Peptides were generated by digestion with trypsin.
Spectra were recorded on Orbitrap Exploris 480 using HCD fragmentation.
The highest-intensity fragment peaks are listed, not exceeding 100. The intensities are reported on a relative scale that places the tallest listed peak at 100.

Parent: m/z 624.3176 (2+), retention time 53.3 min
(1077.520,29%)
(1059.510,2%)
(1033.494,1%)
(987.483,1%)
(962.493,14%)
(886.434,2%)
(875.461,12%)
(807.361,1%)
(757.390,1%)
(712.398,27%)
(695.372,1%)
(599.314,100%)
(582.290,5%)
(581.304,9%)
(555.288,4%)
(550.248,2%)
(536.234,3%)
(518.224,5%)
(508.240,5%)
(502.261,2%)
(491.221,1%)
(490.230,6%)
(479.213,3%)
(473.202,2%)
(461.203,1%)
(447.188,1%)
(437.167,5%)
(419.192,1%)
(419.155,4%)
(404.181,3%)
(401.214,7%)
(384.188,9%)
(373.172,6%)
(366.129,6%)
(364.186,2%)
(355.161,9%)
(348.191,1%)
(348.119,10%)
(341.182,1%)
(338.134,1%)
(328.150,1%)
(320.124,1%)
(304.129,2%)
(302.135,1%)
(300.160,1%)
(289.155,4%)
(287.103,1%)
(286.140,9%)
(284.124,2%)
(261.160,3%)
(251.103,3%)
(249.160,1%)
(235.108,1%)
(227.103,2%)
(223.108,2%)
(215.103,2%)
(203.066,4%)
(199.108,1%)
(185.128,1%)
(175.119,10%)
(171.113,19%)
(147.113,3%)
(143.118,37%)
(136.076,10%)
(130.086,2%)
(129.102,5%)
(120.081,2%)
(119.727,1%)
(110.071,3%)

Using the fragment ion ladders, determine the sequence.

In neutral form, the 2+ precursor at m/z 624.3176 has a mass of 1246.621 Da.

y series | from C-terminus | start H2O + H+ (19.018):
y1 175.119: +156.101 = R
y3 401.214: +226.095 = a gap that could be E + P
y4 502.261: +101.047 = T
y5 599.314: +97.053 = P
y6 712.398: +113.084 = L/I
y7 875.461: +163.063 = Y
y8 962.493: +87.032 = S
y9 1077.520: +115.027 = D
Step from the final y ion to the whole peptide (MH+): 170.11 = a gap that could be A + V, or G + L/I

b ladder from the N-terminus, baseline proton = 1.007:
b2 171.113: +170.106 = a gap that could be A + V, or G + L/I
b3 286.140: +115.027 = D
b4 373.172: +87.032 = S
b5 536.234: +163.062 = Y

Together the steps give <gap 170.106>DSYLPT<gap 226.095>R, with each open stretch written as its mass. Read L as L or I.

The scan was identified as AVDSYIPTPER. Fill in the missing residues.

AV accounts for the 170.106 gap (calc. 170.106).
PE accounts for the 226.095 gap (calc. 226.095).
Its calculated mass is 1246.619 Da, and the precursor gives 1246.621.

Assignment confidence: very strong, 99%
Ion assignments:
| m/z | ion |
|---|---|
| 136.076 | immonium Y |
| 143.118 | a2 |
| 171.113 | b2 |
| 175.119 | y1 |
| 199.108 | int PT |
| 203.066 | int DS |
| 215.103 | int VD |
| 223.108 | int SY-28 |
| 227.103 | int PE |
| 251.103 | int SY |
| 284.124 | int VDS-18 |
| 286.140 | b3 |
| 300.160 | y5^2+ |
| 302.135 | int VDS |
| 328.150 | int TPE |
| 348.119 | int DSY-18 |
| 348.191 | y6-17^2+ |
| 355.161 | b4-18 |
| 364.186 | int SYI |
| 366.129 | int DSY |
| 373.172 | b4 |
| 384.188 | y3-17 |
| 401.214 | y3 |
| 479.213 | int DSYI |
| 502.261 | y4 |
| 508.240 | a5 |
| 518.224 | b5-18 |
| 536.234 | b5 |
| 581.304 | y5-18 |
| 582.290 | y5-17 |
| 599.314 | y5 |
| 695.372 | y6-17 |
| 712.398 | y6 |
| 875.461 | y7 |
| 962.493 | y8 |
| 1059.510 | y9-18 |
| 1077.520 | y9 |